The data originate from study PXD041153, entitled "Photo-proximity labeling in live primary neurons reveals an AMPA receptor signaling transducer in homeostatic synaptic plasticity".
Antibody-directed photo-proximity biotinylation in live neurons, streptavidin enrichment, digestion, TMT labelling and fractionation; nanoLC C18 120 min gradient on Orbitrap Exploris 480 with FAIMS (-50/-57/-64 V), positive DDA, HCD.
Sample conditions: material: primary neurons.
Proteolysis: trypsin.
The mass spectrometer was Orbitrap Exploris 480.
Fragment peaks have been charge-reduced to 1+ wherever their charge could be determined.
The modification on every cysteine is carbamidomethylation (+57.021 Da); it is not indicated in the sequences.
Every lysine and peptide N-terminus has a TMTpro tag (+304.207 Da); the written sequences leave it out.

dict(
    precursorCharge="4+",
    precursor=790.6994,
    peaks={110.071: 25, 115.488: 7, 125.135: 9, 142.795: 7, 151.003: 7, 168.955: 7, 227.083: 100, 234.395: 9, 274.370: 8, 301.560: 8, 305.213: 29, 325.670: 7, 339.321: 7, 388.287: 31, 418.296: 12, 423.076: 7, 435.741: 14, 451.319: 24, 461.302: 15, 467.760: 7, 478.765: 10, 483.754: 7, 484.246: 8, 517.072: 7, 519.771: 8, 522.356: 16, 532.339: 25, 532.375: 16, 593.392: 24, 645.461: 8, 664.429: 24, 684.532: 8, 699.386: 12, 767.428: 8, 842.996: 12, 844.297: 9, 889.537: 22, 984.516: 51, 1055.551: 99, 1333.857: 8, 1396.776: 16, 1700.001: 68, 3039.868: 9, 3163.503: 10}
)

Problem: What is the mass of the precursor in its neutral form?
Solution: 3158.768 Da [(m/z − 1.00728) × 4].

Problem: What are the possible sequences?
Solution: INHSNNAIVKPPEM[+15.9949]TPQAAAK
Certainty: 0.99

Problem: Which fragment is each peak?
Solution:
m/z 110.071: imm H
m/z 305.213: tag ion
m/z 418.296: b1
m/z 435.741: b5(2+)
m/z 451.319: y1
m/z 483.754: b6-H2O(2+)
m/z 484.246: b6-NH3(2+)
m/z 519.771: b7-NH3(2+)
m/z 522.356: y2
m/z 532.339: b2
m/z 532.375: internal VK
m/z 593.392: y3
m/z 645.461: internal IVK
m/z 664.429: y4
m/z 889.537: y6
m/z 984.516: b6
m/z 1055.551: b7
m/z 1396.776: y11-CH4SO
m/z 1700.001: b10

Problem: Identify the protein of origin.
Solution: Splicing regulatory glutamine/lysine-rich protein 1 (Srek1, Q9JKL7), residues 140 to 160.

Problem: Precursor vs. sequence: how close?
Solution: Expected m/z 790.6996; deviation -0.2 ppm.